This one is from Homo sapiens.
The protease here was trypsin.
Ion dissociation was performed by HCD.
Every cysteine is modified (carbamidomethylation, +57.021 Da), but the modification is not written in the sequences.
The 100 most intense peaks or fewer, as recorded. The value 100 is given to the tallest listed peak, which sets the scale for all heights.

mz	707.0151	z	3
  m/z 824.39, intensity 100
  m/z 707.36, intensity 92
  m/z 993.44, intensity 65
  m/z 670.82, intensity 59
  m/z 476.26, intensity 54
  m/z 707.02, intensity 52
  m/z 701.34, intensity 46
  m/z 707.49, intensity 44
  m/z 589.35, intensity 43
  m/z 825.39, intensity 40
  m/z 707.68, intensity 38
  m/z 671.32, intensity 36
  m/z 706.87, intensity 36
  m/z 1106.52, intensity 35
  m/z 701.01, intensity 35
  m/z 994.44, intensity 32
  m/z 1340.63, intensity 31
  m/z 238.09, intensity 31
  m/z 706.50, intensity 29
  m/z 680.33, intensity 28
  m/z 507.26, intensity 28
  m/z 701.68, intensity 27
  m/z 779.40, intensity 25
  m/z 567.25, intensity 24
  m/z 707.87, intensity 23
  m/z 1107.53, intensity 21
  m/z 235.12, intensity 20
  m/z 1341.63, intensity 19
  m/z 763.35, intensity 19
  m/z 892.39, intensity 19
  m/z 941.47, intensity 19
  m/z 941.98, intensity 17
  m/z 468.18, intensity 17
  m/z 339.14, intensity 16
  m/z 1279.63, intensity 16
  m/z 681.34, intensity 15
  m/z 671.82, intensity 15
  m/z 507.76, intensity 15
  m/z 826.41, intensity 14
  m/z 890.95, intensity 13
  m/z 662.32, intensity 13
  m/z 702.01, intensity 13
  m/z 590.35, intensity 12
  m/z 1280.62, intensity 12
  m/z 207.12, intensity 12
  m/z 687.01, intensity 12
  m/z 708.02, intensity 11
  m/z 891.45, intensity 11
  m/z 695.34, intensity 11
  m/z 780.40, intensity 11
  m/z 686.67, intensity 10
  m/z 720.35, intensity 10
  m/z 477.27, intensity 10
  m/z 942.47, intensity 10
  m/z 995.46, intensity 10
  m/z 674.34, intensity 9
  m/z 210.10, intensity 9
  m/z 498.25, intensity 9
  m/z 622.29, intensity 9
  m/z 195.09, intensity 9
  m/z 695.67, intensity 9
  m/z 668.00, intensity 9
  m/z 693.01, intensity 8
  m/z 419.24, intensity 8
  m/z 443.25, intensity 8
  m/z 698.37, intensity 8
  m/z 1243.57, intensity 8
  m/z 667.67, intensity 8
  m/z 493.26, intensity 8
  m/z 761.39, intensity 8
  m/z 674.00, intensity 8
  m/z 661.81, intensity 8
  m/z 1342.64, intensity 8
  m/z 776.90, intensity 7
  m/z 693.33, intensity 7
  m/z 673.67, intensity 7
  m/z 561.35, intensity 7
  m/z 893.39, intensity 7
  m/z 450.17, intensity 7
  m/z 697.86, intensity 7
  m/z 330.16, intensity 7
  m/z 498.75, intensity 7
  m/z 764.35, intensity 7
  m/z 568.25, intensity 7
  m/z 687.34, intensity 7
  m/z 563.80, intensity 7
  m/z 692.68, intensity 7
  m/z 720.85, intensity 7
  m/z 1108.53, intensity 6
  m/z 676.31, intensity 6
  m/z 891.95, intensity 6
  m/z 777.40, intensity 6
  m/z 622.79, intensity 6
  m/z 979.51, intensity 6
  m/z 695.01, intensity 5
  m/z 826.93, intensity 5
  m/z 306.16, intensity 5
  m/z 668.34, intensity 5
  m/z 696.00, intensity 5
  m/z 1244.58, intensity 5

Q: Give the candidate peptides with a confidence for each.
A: {"[Carbamyl]-GHTEVIVPHLTESYNSHR": "confident, 99%"}

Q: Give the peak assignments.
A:
internal-PH-CO 207.12
a2 210.10
internal-PH 235.12
b2 238.09
internal-TEV 330.16
b3 339.14
internal-TEVI 443.25
b4-H2O 450.17
b4 468.18
b9-H2O++ 498.25
b9-H2O++ M+1 498.75
b9++ 507.26
b9++ M+1 507.76
b10++ 563.80
b5 567.25
b5 M+1 568.25
y10++ 622.29
y10++ M+1 622.79
y11-H2O++ 661.81
y11++ 670.82
y11++ M+1 671.32
y11++ M+2 671.82
y17+++ 673.67
y17+++ M+1 674.00
y17+++ M+2 674.34
y5 676.31
b6 680.33
b6 M+1 681.34
precursor-H2O+++ 701.01
precursor-H2O+++ M+1 701.34
precursor-H2O+++ M+2 701.68
precursor-H2O+++ M+3 702.01
precursor+++ 707.02
precursor+++ M+1 707.36
precursor+++ M+2 707.68
precursor+++ M+3 708.02
y12++ 720.35
y12++ M+1 720.85
b7-H2O 761.39
y6 763.35
y6 M+1 764.35
y13++ 776.90
y13++ M+1 777.40
b7 779.40
b7 M+1 780.40
y15++ 890.95
y15++ M+1 891.45
y15++ M+2 891.95
y7 892.39
y7 M+1 893.39
y16++ 941.47
y16++ M+1 941.98
y16++ M+2 942.47
y8 993.44
y8 M+1 994.44
y9 1106.52
y9 M+1 1107.53
y9 M+2 1108.53
y10 1243.57
y10 M+1 1244.58
y11 1340.63
y11 M+1 1341.63
y11 M+2 1342.64